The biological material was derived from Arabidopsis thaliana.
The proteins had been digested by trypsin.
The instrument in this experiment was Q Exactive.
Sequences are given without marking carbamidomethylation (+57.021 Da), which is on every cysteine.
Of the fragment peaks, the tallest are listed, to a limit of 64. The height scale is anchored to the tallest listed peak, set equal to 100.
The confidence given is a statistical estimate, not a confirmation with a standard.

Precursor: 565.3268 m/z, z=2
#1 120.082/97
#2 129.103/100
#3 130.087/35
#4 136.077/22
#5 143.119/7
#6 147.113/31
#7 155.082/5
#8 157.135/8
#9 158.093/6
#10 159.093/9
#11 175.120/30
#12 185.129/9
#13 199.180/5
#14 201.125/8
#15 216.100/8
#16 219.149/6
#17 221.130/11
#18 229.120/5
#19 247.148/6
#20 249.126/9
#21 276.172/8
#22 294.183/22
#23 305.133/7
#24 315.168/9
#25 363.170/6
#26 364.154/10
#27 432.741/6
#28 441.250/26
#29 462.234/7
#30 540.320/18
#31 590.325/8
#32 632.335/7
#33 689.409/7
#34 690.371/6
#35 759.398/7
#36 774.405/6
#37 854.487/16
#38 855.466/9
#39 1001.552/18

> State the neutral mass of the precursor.
Result 1128.639 Da; calc: (m/z − 1.00728) × 2.

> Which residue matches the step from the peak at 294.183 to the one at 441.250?
The match is phenylalanine (F): gap 147.067, residue mass 147.068.

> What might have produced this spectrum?
KFTNVVFFK
Confidence: 99%

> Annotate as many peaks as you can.
120.08 is immonium F, 129.10 is y1-H2O, 130.09 is y1-NH3, 147.11 is y1, 216.10 is internal-TN, 221.13 is internal-FT-CO, 249.13 is internal-FT, 276.17 is b2, 294.18 is y2, 315.17 is internal-TNV, 363.17 is internal-FTN, 441.25 is y3, 462.23 is internal-FTNV, 540.32 is y4, 590.33 is b5, 689.41 is b6, 854.49 is y7, 1001.55 is y8

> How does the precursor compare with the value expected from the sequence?
Using the theoretical m/z of 565.3239, one obtains an error of +5.2 ppm.